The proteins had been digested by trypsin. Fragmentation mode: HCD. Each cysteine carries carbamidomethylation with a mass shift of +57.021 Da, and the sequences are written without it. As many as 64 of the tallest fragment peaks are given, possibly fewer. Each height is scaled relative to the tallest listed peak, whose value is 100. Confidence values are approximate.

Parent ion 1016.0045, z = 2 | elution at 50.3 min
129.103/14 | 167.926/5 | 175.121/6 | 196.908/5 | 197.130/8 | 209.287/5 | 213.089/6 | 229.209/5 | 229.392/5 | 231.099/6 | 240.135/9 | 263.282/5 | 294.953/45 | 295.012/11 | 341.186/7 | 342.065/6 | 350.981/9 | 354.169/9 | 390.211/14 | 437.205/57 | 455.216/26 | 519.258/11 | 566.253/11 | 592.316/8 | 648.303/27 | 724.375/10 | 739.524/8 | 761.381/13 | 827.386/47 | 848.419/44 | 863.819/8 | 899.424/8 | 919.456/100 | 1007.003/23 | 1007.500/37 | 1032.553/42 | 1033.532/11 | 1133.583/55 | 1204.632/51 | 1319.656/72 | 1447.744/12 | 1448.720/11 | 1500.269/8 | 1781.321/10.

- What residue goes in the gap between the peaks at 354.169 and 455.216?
  The spacing comes out at 101.047. That corresponds to threonine (T), residue mass 101.048.

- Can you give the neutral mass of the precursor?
  By the relation M = (m/z − 1.00728) × 2, M is 2029.994 Da.

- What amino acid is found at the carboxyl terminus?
  That is arginine (R).

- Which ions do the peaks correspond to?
  175.121 → y1 +R
390.211 → y3 +TN
519.258 → y4 +E
648.303 → y5 +E
761.381 → y6 +L
848.419 → y7 +S
919.456 → y8 +A
1032.553 → y9 +I
1133.583 → y10 +T
1204.632 → y11 +A
1319.656 → y12 +D
1447.744 → y13 +K
724.375 → y13(2+)
354.169 → b3 +(pyro)-QEL
455.216 → b4 +T
827.386 → b7 +EKD
437.205 → b4-H2O
566.253 → b5-H2O
213.089 → a2
1007.003 → precursor-H2O(2+)
1007.500 → precursor-NH3(2+)
231.099 → internal-TE

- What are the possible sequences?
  {"(pyro)-QELTEKDATIASLEETNR": 0.99}

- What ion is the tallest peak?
  m/z 919.456 is labelled y8, which refers to the last 8 residues (ASLEETNR), charge 1+.

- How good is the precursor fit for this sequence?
  From the calculated m/z, 1015.9975, an error of +6.9 ppm follows.